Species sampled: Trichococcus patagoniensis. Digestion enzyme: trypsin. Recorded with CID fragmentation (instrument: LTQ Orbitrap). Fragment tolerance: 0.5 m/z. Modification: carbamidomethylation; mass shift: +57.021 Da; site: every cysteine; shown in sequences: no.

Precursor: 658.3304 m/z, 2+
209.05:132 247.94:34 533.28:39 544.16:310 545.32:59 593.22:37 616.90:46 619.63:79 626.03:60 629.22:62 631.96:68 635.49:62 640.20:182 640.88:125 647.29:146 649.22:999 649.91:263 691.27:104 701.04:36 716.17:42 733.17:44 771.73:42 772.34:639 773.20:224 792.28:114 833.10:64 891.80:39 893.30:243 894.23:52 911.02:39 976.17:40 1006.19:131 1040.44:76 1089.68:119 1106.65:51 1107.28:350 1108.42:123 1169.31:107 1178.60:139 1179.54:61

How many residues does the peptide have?
Residues: 12.

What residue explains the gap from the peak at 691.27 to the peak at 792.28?
The difference is 101.01, which corresponds to threonine (T), residue mass 101.05.

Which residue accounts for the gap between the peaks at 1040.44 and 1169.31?
Gap 128.87: glutamate (E), residue mass 129.04.

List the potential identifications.
HATLTTASQEEK
How sure: 0.99

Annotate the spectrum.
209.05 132 b2
247.94 34 ?
533.28 39 y4
544.16 310 ?
545.32 59 ?
593.22 37 ?
616.90 46 ?
619.63 79 ?
626.03 60 ?
629.22 62 ?
631.96 68 ?
635.49 62 ?
640.20 182 ?
640.88 125 ?
647.29 146 ?
649.22 999 p-18^2+
649.91 263 ?
691.27 104 y6
701.04 36 ?
716.17 42 ?
733.17 44 ?
771.73 42 ?
772.34 639 ?
773.20 224 ?
792.28 114 y7
833.10 64 ?
891.80 39 ?
893.30 243 y8
894.23 52 y8 13C
911.02 39 ?
976.17 40 ?
1006.19 131 ?
1040.44 76 b10
1089.68 119 ?
1106.65 51 ?
1107.28 350 y10
1108.42 123 y10 13C
1169.31 107 b11
1178.60 139 y11
1179.54 61 y11 13C

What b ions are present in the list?
b2, b10 and b11.

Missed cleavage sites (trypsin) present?
Zero.